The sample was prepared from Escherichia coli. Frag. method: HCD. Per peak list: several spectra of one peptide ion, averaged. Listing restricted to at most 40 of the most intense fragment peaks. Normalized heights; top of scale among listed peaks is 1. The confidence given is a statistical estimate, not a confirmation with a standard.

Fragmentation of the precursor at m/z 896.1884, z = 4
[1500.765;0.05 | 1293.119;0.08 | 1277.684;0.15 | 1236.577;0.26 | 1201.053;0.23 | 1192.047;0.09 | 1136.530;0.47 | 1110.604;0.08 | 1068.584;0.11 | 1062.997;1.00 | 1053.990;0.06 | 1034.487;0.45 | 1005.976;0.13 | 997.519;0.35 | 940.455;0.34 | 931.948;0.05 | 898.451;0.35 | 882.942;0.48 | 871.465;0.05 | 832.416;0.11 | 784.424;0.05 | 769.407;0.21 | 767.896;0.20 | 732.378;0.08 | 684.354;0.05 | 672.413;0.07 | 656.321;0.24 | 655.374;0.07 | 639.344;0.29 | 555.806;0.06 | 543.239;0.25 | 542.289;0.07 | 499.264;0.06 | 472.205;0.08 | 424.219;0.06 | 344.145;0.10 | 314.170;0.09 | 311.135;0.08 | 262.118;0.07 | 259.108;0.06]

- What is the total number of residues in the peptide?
  The peptide has 32 residues.

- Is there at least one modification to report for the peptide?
  The answer is no.

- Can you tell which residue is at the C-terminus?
  R = arginine.

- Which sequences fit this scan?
  DVEQALLEVIAEFGGMDTEAADEFLSELRVER
Match confidence: near certain, 99%
Lower-ranked matches: none in contention

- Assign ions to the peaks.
  262.118 int(FGG), 314.170 int(IAE), 344.145 b3+, 472.205 b4+, 543.239 b5+, 639.344 y10++, 656.321 b6+, 672.413 y5+, 732.378 y12++, 767.896 y13++, 769.407 b7+, 784.424 y6-NH3+, 832.416 y14++, 871.465 y7-NH3+, 882.942 y15++, 898.451 b8+, 931.948 y16-NH3++, 940.455 y16++, 997.519 b9+, 1005.976 y17++, 1034.487 y18++, 1053.990 y19-H2O++, 1062.997 y19++, 1110.604 b10+, 1136.530 y20++, 1192.047 y21-H2O++, 1201.053 y21++, 1236.577 y22++, 1277.684 y10+, 1293.119 y23++

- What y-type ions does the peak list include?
  y5, y10, y12, y13, y14, y15, y16, y17, y18, y19, y20, y21, y22 and y23.

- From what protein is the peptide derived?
  Sulfite reductase [NADPH] flavoprotein alpha-component (cysJ, P38038), residues 561 to 592.

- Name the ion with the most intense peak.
  m/z 1062.997 corresponds to y19++, i.e. the last 19 residues (GGMDTEAADEFLSELRVER), charge 2+.